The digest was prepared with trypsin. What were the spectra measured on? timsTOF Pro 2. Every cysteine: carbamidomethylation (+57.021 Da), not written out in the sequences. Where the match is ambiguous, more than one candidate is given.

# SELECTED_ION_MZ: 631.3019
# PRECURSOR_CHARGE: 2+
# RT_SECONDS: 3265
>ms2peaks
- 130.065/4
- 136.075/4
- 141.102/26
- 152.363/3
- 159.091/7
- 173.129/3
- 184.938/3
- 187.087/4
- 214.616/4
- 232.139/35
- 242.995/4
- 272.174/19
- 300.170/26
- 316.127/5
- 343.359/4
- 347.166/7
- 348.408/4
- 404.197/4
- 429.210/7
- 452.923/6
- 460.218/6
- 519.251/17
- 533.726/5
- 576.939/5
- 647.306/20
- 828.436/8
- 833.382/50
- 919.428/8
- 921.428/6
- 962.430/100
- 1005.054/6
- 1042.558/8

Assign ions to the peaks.
- 159.09: immonium W
- 232.14: y2
- 272.17: a2
- 300.17: b2
- 316.13: WE internal
- 347.17: y3
- 429.21: b3
- 519.25: y5
- 647.31: y6
- 833.38: y7
- 962.43: y8

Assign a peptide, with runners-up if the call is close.
* IWEWQTAN[Deamidated]GR (prob. 99%)